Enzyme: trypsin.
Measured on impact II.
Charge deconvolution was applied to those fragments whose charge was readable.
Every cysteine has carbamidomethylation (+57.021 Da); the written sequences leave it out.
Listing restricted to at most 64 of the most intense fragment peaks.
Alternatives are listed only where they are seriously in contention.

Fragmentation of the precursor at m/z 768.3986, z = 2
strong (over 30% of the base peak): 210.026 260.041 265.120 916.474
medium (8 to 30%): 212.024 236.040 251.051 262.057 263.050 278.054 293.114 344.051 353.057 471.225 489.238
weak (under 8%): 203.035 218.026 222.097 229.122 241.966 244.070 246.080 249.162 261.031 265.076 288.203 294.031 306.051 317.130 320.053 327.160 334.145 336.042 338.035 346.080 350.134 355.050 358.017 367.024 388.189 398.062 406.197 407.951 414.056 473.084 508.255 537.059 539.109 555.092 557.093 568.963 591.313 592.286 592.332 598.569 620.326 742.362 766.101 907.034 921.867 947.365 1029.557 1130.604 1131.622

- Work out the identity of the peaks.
  916.474 = y8; 265.120 = a2; 489.238 = b4-18; 293.114 = b2; 1029.557 = y9; 288.203 = y2; 406.197 = b3; 388.189 = b3-18; 1130.604 = y10; 591.313 = y5; 592.332 = a5; 620.326 = b5

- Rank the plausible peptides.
  EYITIPLDSSEIR
How sure: confident, 99%
Alternatives: n/a

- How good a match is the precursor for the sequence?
  Computed m/z 768.4012, giving -3.4 ppm error.

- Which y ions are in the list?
  y2, y5, y8, y9 and y10.

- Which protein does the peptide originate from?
  5'-3' exoribonuclease 1 (XRN1, P22147), residues 709 to 721.